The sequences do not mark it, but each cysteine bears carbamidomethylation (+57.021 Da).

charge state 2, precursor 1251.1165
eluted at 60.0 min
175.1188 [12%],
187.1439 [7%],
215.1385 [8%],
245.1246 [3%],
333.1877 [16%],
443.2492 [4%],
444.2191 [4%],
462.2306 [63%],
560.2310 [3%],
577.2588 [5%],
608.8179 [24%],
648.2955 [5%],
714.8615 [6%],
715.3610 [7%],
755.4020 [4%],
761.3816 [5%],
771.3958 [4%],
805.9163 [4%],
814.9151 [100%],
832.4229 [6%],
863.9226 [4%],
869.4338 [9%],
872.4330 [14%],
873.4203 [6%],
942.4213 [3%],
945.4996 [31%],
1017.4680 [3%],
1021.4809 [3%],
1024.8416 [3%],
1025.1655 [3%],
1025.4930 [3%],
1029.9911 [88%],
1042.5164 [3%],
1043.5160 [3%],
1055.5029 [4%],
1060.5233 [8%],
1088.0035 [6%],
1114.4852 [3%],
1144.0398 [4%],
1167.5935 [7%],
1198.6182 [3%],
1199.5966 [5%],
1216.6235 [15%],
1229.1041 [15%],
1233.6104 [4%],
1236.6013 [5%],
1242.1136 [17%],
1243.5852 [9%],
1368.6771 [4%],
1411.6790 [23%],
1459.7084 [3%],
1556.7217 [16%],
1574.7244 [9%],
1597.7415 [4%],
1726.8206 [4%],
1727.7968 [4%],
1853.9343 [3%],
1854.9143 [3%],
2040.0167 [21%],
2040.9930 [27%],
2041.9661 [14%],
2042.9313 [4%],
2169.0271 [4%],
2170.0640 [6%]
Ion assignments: 175.1188 y1 +R, 333.1877 y3 +AS, 462.2306 y4 +E, 577.2588 y5 +D, 648.2955 y6 +A, 761.3816 y7 +L, 832.4229 y8 +A, 945.4996 y9 +L, 1060.5233 y10 +D, 1216.6235 y11 +R, 608.8179 y11^2+, 714.8615 y13^2+ +PD, 771.3958 y14^2+ +L, 814.9151 y15^2+ +S, 872.4330 y16^2+ +D, 1029.9911 y18^2+ +WE, 1144.0398 y20^2+ +LD, 215.1385 b2 +TI, 443.2492 b4 +LD, 1556.7217 b13, 1853.9343 b16 +LAL, 2040.0167 b18 +AD, 2169.0271 b19 +E, 245.1246 y2-NH3, 444.2191 y4-H2O, 560.2310 y5-NH3, 1042.5164 y10-H2O, 1043.5160 y10-NH3, 1198.6182 y11-H2O, 1199.5966 y11-NH3, 1411.6790 y13-NH3, 805.9163 y15-H2O^2+, 1726.8206 y16-NH3, 863.9226 y16-NH3^2+, 2041.9661 y18-NH3, 1021.4809 y18-NH3^2+, 942.4213 b8-H2O, 1055.5029 b9-H2O, 187.1439 a2, 1242.1136 precursor-H2O^2+, 715.3610 y13^2+ isotope
Rank 1: TILDWEDSLPDRDLALADEASR (confidence 0.99)
Modifications: none | Calculated monoisotopic mass: 2500.2082 Da | Intensity explained: 80% | Bonds covered: 16 of 21 | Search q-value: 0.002 | Protein: NAD-dependent protein deacylase sirtuin-6 (SIRT6, Q8N6T7) | Taxon: Homo sapiens | Neutral mass: 2500.218 Da | Specificity: one end was not made by the enzyme | Order not fixed by the main ion series: T1-I2, L3-D4, W5-E6, P10-D11, A20-S21

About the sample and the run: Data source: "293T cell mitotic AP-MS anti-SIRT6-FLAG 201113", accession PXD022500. Sampled organism(s): Homo sapiens. Conditions of this sample: strain: HEK293T; material: cells; treatment: paclitaxel (mitotic arrest); time: mitosis; medium: DMEM with 10% fetal bovine serum; extract: anti-FLAG immunoprecipitation, in-gel digest. The enzyme used for digestion was trypsin. Run on Q Exactive HF, fragmented with HCD.